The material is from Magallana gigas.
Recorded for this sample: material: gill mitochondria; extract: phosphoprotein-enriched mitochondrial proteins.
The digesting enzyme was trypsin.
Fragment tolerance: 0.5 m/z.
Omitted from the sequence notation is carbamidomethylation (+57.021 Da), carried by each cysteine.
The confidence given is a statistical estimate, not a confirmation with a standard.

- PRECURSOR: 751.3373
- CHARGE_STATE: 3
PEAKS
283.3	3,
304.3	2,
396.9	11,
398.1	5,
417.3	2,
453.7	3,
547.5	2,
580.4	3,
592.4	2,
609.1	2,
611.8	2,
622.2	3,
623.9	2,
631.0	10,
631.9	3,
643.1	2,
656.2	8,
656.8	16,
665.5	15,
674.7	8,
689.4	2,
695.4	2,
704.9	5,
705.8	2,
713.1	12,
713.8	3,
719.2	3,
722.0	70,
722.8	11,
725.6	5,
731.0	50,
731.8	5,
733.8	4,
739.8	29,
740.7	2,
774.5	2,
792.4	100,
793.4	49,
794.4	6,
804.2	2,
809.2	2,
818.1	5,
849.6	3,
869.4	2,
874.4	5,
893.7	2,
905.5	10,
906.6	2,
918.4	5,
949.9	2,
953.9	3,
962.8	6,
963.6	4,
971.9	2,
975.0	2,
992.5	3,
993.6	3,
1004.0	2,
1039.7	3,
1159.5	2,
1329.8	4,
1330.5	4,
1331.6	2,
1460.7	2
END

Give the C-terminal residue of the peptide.
That is arginine (R).

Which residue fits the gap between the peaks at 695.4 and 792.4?
The spacing comes out at 97.0. That corresponds to proline (P), residue mass 97.1.

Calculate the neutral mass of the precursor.
The expression (m/z − 1.00728) × 3 evaluates to 2250.990 Da.

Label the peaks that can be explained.
* 283.3 = a2
* 396.9 = y6++
* 417.3 = y3
* 631.0 = b11++
* 665.5 = b12-H2O++
* 695.4 = y5
* 722.0 = b13-H2O++
* 731.0 = b13++
* 792.4 = y6
* 793.4 = y6 iso1
* 874.4 = a8
* 905.5 = y7
* 906.6 = y7 iso1
* 918.4 = b16++
* 992.5 = y8
* 1039.7 = b18++
* 1159.5 = b10
* 1330.5 = b12-NH3
* 1331.6 = b12-NH3 iso1
* 1460.7 = b13

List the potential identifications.
FYSSNSDTEQTSLPDYIER
Match confidence: 0.99
Lower-ranked matches: none

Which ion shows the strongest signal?
What appears at m/z 792.4 is y6, namely the last 6 residues (PDYIER), charge 1+.

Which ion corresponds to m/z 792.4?
The peak at m/z 792.4 comes from y6, that is, the last 6 residues (PDYIER), charge 1+.

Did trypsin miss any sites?
None.